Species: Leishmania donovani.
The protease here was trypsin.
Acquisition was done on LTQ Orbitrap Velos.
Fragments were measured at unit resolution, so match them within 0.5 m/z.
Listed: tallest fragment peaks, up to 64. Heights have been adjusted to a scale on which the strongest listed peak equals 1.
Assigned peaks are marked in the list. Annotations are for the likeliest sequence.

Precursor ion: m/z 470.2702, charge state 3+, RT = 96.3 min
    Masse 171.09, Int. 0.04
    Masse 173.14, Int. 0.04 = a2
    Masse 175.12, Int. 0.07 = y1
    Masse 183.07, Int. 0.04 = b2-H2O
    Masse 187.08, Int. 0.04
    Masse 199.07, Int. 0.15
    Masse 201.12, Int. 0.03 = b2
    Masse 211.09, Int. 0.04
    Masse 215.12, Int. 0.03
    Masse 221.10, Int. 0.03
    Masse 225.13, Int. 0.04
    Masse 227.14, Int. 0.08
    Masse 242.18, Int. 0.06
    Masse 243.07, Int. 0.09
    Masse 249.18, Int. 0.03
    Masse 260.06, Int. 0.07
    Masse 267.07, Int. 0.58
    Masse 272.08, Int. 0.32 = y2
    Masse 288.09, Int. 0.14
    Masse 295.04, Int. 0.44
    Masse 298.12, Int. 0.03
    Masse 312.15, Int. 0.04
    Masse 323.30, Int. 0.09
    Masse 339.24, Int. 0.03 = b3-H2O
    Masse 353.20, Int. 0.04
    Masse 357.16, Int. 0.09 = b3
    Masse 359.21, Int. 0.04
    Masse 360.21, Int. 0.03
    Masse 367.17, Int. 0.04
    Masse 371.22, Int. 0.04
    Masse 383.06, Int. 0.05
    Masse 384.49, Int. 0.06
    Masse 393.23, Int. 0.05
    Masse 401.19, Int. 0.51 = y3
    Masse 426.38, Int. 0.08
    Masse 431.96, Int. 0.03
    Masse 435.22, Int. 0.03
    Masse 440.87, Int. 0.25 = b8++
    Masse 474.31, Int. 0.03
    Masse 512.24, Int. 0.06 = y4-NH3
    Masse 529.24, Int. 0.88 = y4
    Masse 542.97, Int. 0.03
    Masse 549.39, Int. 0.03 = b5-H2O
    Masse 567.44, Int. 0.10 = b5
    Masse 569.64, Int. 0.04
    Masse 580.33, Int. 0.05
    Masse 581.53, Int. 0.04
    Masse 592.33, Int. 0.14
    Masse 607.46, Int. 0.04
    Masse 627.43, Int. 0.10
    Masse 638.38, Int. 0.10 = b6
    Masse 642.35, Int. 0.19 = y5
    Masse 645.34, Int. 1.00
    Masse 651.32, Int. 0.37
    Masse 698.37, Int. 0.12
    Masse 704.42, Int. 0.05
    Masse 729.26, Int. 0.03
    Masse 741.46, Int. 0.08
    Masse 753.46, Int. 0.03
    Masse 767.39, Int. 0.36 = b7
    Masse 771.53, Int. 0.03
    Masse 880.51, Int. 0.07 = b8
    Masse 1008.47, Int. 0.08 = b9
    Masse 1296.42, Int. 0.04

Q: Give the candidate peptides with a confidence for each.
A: {"SLRPLAELQEPR": "confident, 99%"}

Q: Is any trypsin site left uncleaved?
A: There are none.

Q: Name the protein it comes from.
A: Adenylosuccinate synthetase (ADSS, A7LBL2), residues 137 to 148 (shared; other genes: 2).